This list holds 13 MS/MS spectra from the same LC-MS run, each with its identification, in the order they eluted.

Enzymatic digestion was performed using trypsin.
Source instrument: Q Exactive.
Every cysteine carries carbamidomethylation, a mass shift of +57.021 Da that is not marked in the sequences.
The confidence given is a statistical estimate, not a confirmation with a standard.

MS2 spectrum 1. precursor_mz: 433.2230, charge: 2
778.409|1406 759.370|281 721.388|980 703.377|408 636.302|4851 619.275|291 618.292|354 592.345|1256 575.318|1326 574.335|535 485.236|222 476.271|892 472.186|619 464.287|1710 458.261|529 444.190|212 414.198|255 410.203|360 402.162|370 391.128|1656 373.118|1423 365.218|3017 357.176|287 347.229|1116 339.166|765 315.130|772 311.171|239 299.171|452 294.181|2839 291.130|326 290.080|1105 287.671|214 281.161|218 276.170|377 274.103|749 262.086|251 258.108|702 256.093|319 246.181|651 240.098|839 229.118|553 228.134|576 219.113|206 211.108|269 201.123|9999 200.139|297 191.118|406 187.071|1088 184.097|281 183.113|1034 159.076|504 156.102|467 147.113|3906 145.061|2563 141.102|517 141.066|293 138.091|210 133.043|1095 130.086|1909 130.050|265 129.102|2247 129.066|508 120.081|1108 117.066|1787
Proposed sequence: SGEQVAFK
Certainty: 99%
Labelled peaks:
- y1+, 147.113
- y2+, 294.181
- y3+, 365.218
- y4+, 464.287
- y5+, 592.345
- y6+, 721.388
- y7+, 778.409
- b2+, 145.061
- b3+, 274.103
- b4+, 402.162
- y1-H2O+, 129.102
- y1-NH3+, 130.086
- y2-H2O+, 276.170
- y5-NH3+, 575.318
- y6-H2O+, 703.377
- b3-H2O+, 256.093
- a2+, 117.066
- internal-QVA, 299.171
- internal-GEQ, 315.130
- internal-EQV-H2O, 339.166
- internal-EQV, 357.176
- internal-GEQV, 414.198
- imm(F), 120.081

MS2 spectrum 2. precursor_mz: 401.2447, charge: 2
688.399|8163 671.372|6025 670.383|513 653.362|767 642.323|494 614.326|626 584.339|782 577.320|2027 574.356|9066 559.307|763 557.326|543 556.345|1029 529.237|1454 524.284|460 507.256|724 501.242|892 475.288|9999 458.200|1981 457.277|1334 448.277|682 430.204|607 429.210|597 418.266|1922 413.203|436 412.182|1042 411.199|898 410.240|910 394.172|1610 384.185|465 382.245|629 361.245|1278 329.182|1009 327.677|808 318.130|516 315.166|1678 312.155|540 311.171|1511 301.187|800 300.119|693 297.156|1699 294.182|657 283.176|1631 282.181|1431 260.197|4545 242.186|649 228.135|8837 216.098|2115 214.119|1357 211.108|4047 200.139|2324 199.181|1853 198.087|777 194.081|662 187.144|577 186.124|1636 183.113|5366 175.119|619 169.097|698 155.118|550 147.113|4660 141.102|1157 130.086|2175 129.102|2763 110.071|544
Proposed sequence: LNVGGTIK
Certainty: 99%
Labelled peaks:
- y1+, 147.113
- y2+, 260.197
- y3+, 361.245
- y4+, 418.266
- y5+, 475.288
- y6+, 574.356
- y7+, 688.399
- b2+, 228.135
- y1-H2O+, 129.102
- y1-NH3+, 130.086
- y2-H2O+, 242.186
- y5-H2O+, 457.277
- y6-H2O+, 556.345
- y6-NH3+, 557.326
- y7-H2O+, 670.383
- y7-NH3+, 671.372
- b2-NH3+, 211.108
- b6-H2O+, 524.284
- a2+, 200.139
- internal-NV-CO, 186.124
- internal-GGT-H2O, 198.087
- internal-NV, 214.119
- internal-GGT, 216.098
- internal-VGGT, 315.166
- internal-GGTI, 329.182

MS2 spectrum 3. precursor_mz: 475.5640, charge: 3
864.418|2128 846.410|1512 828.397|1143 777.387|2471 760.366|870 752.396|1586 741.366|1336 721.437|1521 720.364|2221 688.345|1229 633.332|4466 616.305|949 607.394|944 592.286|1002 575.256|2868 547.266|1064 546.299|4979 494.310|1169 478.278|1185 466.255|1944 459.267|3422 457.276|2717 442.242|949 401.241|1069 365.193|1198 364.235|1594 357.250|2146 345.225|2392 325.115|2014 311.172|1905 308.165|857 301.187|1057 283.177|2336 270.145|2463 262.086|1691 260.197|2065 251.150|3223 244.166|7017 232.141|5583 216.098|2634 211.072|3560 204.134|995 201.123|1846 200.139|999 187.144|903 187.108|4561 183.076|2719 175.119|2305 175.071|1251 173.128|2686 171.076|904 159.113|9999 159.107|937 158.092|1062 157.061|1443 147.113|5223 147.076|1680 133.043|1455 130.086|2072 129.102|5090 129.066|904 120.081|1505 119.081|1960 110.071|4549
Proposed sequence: VSITCSGSSSNIGR
Certainty: 99%
Labelled peaks:
- y1+, 175.119
- y2+, 232.141
- y3+, 345.225
- y4+, 459.267
- y5+, 546.299
- y6+, 633.332
- y7+, 720.364
- y8+, 777.387
- y9+, 864.418
- b2+, 187.108
- b4+, 401.241
- y1-NH3+, 158.092
- y4-NH3+, 442.242
- y6-NH3+, 616.305
- y6-H2O++, 308.165
- y8-NH3+, 760.366
- y9-H2O+, 846.410
- a2+, 159.113
- imm(C(cam)), 133.043

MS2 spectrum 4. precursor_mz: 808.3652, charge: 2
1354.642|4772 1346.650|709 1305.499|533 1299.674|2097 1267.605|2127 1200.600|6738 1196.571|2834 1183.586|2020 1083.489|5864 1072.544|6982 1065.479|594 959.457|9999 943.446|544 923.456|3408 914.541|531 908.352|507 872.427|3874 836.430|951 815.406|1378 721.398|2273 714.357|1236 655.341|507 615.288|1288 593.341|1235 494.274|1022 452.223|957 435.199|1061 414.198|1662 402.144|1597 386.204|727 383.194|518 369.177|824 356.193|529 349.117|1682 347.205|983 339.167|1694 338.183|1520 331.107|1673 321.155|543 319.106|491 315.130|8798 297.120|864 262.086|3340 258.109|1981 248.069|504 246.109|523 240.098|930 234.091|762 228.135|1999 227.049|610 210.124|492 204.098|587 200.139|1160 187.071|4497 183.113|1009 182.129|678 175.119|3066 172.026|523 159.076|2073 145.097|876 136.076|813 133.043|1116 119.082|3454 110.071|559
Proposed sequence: TCSALCSDQVFTAR
Certainty: 99%
Labelled peaks:
- y1+, 175.119
- y3+, 347.205
- y4+, 494.274
- y5+, 593.341
- y6+, 721.398
- y7+, 836.430
- y8+, 923.456
- y9+, 1083.489
- y10+, 1196.571
- y11+, 1267.605
- y12+, 1354.642
- b2+, 262.086
- b3+, 349.117
- y9-H2O+, 1065.479
- b3-H2O+, 331.107
- b4-H2O+, 402.144
- a2+, 234.091
- internal-CSA, 319.106
- imm(C(cam)), 133.043
Probable second peptide in the scan: GEQVQLSGTVYNYR, 2+, precursor 807.40. Ions: b2+ 187.071, b3+ 315.130, y2+ 338.183, b4+ 414.198, y3+ 452.223, y4+ 615.288, b6+ 655.341, y5+ 714.357, y6+ 815.406, y7+ 872.427, y8+ 959.457, y9+ 1072.544, y10+ 1200.600, y11+ 1299.674

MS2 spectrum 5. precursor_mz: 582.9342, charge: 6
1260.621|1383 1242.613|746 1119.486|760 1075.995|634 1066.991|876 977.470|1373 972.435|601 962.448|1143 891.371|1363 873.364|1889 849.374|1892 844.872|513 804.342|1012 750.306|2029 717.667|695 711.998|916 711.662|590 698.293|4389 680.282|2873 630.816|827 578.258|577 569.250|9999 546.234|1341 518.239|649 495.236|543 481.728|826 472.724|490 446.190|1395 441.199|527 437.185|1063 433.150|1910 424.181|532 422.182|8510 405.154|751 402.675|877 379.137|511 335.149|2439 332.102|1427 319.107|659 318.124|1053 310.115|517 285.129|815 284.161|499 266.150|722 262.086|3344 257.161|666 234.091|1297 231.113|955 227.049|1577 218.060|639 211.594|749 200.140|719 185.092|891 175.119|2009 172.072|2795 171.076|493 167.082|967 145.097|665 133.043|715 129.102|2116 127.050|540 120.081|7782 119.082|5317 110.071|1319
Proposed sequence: TCGNIPDLDHGDVKPSVPPYHHGDSVEFSCR
Certainty: 90%
Labelled peaks:
- y1+, 175.119
- y2+, 335.149
- y3+, 422.182
- y3++, 211.594
- y4+, 569.250
- y4++, 285.129
- y5+, 698.293
- b2+, 262.086
- b3+, 319.107
- b4+, 433.150
- b5+, 546.234
- y2-NH3+, 318.124
- y3-NH3+, 405.154
- y5-H2O+, 680.282
- a2+, 234.091
- a5+, 518.239
- internal-PS-H2O, 167.082
- internal-GN, 172.072
- internal-PS, 185.092
- internal-CG, 218.060
- internal-PSV-H2O, 266.150
- internal-PSV, 284.161
- internal-DHG, 310.115
- internal-CGN, 332.102
- internal-PDLD, 441.199
- internal-PPYH, 495.236
- internal-PDLDH, 578.258
- imm(H), 110.071
- imm(F), 120.081
- imm(C(cam)), 133.043

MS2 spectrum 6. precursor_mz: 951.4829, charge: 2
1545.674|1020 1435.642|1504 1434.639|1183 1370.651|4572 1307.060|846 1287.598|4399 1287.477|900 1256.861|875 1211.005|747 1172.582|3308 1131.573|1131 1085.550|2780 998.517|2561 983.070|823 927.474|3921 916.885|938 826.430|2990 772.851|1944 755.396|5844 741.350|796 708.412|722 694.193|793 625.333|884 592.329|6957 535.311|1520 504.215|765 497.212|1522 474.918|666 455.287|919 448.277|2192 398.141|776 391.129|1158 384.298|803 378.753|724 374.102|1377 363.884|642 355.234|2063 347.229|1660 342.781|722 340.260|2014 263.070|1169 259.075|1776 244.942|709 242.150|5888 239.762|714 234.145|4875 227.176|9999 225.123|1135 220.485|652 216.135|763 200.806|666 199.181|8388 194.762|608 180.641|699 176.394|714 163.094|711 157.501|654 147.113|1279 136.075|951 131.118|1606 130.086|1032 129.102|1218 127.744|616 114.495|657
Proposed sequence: LLLQM[Oxidation]DSSATAYGSTISK
Certainty: 99%
Labelled peaks:
- y1+, 147.113
- y2+, 234.145
- y3+, 347.229
- y4+, 448.277
- y5+, 535.311
- y6+, 592.329
- y7+, 755.396
- y8+, 826.430
- y9+, 927.474
- y10+, 998.517
- y11+, 1085.550
- y12+, 1172.582
- y13+, 1287.598
- y14+, 1434.639
- b2+, 227.176
- b3+, 340.260
- y1-H2O+, 129.102
- y1-NH3+, 130.086
- y2-H2O+, 216.135
- y14-CH4SO+, 1370.651
- y15-NH3+, 1545.674
- y15-H2O++, 772.851
- a2+, 199.181
- internal-LQ, 242.150
- internal-M[Oxidation]D, 263.070
- internal-LLQ, 355.234
- internal-QM[Oxidation]D, 391.129
- internal-LQM[Oxidation]D, 504.215
- imm(Y), 136.075
- y14+ 13C, 1435.642

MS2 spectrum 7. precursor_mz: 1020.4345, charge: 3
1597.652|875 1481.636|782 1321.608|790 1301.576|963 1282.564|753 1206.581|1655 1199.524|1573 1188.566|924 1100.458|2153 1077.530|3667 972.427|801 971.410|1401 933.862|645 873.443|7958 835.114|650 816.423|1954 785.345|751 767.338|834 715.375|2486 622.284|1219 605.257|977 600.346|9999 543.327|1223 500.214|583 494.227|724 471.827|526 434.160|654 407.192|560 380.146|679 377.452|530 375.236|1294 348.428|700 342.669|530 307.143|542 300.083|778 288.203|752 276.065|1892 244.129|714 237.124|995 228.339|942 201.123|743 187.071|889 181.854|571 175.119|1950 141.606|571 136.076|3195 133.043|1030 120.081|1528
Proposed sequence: KDSYQYGEEVTYDCDEGFGTDGPASIR
Certainty: 99%
Labelled peaks:
- y1+, 175.119
- y2+, 288.203
- y3+, 375.236
- y5+, 543.327
- y6+, 600.346
- y7+, 715.375
- y8+, 816.423
- y9+, 873.443
- y11+, 1077.530
- y12+, 1206.581
- y13+, 1321.608
- y14+, 1481.636
- b2+, 244.129
- b4+, 494.227
- b5+, 622.284
- b6+, 785.345
- b8+, 971.410
- b9+, 1100.458
- b10+, 1199.524
- y12-H2O+, 1188.566
- b5-NH3+, 605.257
- b6-H2O+, 767.338
- b11-H2O+, 1282.564
- internal-GE, 187.071
- internal-VT, 201.123
- internal-DC, 276.065
- internal-TYD, 380.146
- imm(F), 120.081
- imm(C(cam)), 133.043
- imm(Y), 136.076

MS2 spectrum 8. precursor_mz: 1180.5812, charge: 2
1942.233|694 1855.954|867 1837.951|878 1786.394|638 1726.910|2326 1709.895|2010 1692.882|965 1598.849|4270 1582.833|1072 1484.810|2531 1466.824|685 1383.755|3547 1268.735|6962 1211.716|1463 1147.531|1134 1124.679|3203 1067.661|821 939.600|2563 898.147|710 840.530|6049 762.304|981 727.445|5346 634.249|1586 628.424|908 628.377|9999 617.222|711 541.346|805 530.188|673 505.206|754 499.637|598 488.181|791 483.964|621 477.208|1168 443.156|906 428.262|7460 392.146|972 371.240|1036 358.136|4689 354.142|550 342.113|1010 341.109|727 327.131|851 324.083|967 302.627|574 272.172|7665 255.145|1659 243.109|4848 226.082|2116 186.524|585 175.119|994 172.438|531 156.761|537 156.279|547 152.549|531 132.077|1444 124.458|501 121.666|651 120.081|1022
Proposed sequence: NQDFEQNTDGSGQVIVSIGVPR
Certainty: 99%
Labelled peaks:
- y1+, 175.119
- y2+, 272.172
- y3+, 371.240
- y4+, 428.262
- y5+, 541.346
- y6+, 628.377
- y7+, 727.445
- y8+, 840.530
- y9+, 939.600
- y10+, 1067.661
- y11+, 1124.679
- y12+, 1211.716
- y13+, 1268.735
- y14+, 1383.755
- y15+, 1484.810
- y16+, 1598.849
- y17+, 1726.910
- y18+, 1855.954
- b2+, 243.109
- b3+, 358.136
- b4+, 505.206
- b5+, 634.249
- b6+, 762.304
- y2-NH3+, 255.145
- y17-NH3+, 1709.895
- y18-H2O+, 1837.951
- b2-NH3+, 226.082
- b3-NH3+, 341.109
- b4-NH3+, 488.181
- b5-NH3+, 617.222
- a4+, 477.208
- internal-DFE, 392.146
- imm(F), 120.081

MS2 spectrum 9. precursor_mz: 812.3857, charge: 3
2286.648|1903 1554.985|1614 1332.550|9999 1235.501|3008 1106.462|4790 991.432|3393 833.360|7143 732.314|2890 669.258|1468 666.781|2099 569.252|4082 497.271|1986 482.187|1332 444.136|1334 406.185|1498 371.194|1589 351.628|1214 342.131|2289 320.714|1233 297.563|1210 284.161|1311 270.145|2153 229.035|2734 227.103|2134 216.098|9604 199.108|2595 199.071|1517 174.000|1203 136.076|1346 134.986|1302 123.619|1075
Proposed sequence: SQVSLSLSSLTPEDSATYYCAR
Certainty: 90%
Labelled peaks:
- y3+, 406.185
- y4+, 569.252
- y5+, 732.314
- y6+, 833.360
- y8+, 991.432
- y9+, 1106.462
- y10+, 1235.501
- y11+, 1332.550
- y11++, 666.781
- b2+, 216.098
- b2-NH3+, 199.071
- b5-H2O+, 497.271
- internal-TP, 199.108
- internal-PE, 227.103
- internal-PED, 342.131
- imm(Y), 136.076

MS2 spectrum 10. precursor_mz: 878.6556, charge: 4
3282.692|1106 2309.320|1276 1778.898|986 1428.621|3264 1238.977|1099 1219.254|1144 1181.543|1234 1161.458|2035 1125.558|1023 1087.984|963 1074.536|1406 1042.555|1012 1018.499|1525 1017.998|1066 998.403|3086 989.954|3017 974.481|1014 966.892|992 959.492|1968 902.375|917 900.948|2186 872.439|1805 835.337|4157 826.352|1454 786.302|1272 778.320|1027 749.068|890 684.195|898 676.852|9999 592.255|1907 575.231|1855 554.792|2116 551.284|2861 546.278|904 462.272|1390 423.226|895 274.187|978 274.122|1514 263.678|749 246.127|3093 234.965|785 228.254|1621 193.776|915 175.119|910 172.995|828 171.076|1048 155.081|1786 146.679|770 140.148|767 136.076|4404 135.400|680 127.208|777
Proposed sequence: CLWDPPGPLSGPAGQPPEVQPGLYYGADEQCR
Certainty: 90%
Labelled peaks:
- y1+, 175.119
- y4+, 592.255
- y6+, 778.320
- y7+, 835.337
- y8+, 998.403
- y9+, 1161.458
- y12+, 1428.621
- y17++, 989.954
- b2+, 274.122
- b4+, 575.231
- b7+, 826.352
- a2+, 246.127
- internal-PPEV, 423.226
- internal-PPGPL, 462.272
- internal-PPEVQ, 551.284
- imm(Y), 136.076

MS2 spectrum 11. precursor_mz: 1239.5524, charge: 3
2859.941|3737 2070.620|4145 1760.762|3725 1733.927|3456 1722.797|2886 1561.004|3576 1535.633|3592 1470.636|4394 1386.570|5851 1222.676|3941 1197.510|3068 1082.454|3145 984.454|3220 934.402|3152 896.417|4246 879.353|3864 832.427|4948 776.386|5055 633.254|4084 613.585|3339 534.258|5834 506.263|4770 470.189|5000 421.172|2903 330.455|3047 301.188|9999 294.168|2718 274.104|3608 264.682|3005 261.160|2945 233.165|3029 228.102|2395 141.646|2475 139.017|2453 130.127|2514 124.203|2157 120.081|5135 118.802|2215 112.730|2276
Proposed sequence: IFSDALEPDQEYTYGQVVQFECNSGYM[Oxidation]LDGPK
Certainty: 90%
Labelled peaks:
- y3+, 301.188
- y8+, 896.417
- y12+, 1386.570
- y15+, 1760.762
- b2+, 261.160
- b5+, 534.258
- b7+, 776.386
- a2+, 233.165
- a5+, 506.263
- internal-SDA, 274.104
- internal-QEY, 421.172
- internal-EPDQ, 470.189
- internal-PDQEY, 633.254
- imm(F), 120.081

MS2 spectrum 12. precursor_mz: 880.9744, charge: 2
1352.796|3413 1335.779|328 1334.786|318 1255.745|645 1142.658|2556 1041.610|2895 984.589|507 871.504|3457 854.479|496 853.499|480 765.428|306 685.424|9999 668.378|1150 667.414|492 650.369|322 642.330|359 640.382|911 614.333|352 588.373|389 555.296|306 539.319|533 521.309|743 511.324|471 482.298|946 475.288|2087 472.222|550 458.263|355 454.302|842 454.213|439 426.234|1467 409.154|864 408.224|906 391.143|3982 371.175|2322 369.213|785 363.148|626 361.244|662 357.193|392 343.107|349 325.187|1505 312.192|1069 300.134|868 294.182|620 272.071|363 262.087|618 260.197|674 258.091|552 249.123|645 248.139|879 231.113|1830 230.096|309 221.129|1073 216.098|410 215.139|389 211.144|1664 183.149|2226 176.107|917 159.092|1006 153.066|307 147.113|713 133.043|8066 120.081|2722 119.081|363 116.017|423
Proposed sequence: FTCPLTGLWPINTLK
Certainty: 99%
Labelled peaks:
- y1+, 147.113
- y2+, 260.197
- y3+, 361.244
- y4+, 475.288
- y5+, 588.373
- y6+, 685.424
- y7+, 871.504
- y8+, 984.589
- y9+, 1041.610
- y9++, 521.309
- y10+, 1142.658
- y11+, 1255.745
- y12+, 1352.796
- b2+, 249.123
- b3+, 409.154
- y4-NH3+, 458.263
- y6-H2O+, 667.414
- y7-H2O+, 853.499
- y7-NH3+, 854.479
- y12-H2O+, 1334.786
- y12-NH3+, 1335.779
- b2-H2O+, 231.113
- b3-H2O+, 391.143
- a2+, 221.129
- internal-PL-CO, 183.149
- internal-PL, 211.144
- internal-LT, 215.139
- internal-NT, 216.098
- internal-CP-CO, 230.096
- internal-CP, 258.091
- internal-TC, 262.087
- internal-PLT-H2O, 294.182
- internal-PLT, 312.192
- internal-PIN, 325.187
- internal-GLW, 357.193
- internal-PLTG, 369.213
- internal-CPL, 371.175
- internal-PINT, 426.234
- internal-TCPL, 472.222
- internal-PLTGL, 482.298
- internal-PINTL, 539.319
- internal-PLTGLW, 668.378
- imm(F), 120.081
- imm(C(cam)), 133.043
- imm(W), 159.092

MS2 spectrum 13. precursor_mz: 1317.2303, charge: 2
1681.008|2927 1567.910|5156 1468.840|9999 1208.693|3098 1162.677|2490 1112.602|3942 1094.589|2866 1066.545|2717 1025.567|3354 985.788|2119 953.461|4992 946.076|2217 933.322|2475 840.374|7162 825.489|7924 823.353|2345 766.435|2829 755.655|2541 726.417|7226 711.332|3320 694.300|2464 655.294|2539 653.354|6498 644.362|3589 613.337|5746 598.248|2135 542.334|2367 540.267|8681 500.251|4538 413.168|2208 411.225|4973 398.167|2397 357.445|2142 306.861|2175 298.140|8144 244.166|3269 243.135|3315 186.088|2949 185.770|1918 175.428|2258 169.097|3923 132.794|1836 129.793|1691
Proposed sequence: NADPAELELIVPSPAFILVAESLPK
Certainty: 90%
Labelled peaks:
- y2+, 244.166
- y6+, 644.362
- y14+, 1468.840
- y15+, 1567.910
- y16+, 1681.008
- b2+, 186.088
- b4+, 398.167
- b6+, 598.248
- b7+, 711.332
- b8+, 840.374
- b9+, 953.461
- b10+, 1066.545
- b7-NH3+, 694.300
- b8-NH3+, 823.353
- internal-PAE, 298.140
- internal-PAEL, 411.225
- internal-DPAE, 413.168
- internal-PSPAF, 500.251
- internal-PAELE, 540.267
- internal-PAFIL, 542.334
- internal-PSPAFI, 613.337
- internal-PAELEL, 653.354